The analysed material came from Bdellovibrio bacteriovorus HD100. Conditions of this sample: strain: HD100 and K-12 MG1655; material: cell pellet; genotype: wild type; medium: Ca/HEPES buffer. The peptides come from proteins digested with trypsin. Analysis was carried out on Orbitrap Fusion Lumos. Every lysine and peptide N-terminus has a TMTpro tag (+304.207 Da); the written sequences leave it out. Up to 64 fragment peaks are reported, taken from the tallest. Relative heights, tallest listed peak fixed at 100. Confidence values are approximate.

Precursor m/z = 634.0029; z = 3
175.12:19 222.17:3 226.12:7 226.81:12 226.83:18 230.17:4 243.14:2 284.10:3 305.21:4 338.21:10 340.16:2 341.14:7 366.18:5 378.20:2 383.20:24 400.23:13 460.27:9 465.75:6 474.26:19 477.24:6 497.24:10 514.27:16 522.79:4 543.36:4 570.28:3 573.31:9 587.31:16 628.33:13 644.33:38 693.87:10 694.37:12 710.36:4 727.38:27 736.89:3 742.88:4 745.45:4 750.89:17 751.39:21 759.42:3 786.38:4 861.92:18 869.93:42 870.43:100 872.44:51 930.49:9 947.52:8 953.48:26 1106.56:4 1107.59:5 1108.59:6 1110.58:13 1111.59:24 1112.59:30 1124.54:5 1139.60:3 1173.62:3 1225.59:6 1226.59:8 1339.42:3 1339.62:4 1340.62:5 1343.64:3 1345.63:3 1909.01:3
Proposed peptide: VRDTGNPENVNPQR
Estimated confidence: 99%
Modifications: only the fixed ones
Chemical formula: C72[13C]7H131N25[15N]2O27
Calculated monoisotopic mass: 1898.9883 Da
Precursor error: -0.8 ppm
Matched intensity: 49%
Backbone bonds with an ion: 10 of 13
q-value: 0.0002
Source protein: Xaa-Pro aminopeptidase (pepP, Q6MN88)
Taxon: Bdellovibrio bacteriovorus
Stretches of unproven order: V1-R2, G5-N6, P12-Q13
Ions assigned:
175.12  y1
226.12  internal PQ
305.21  whole tag
338.21  b3 2+
340.16  internal NPQ
341.14  internal NPE
383.20  y3-NH3
400.23  y3
465.75  b6-NH3 2+
474.26  b6 2+
477.24  y8 2+
497.24  y4-NH3
514.27  y4
522.79  b7 2+
543.36  b2-NH3
587.31  b8 2+
628.33  parent-NH3 3+
644.33  b9 2+
693.87  b10 2+
694.37  b10 2+ isotope
710.36  y6-NH3
727.38  y6
750.89  b11 2+
751.39  b11 2+ isotope
759.42  b4-NH3
930.49  b6-NH3
947.52  b6
953.48  y8
1124.54  y10
1173.62  b8
1225.59  y11
1226.59  y11 isotope
1340.62  y12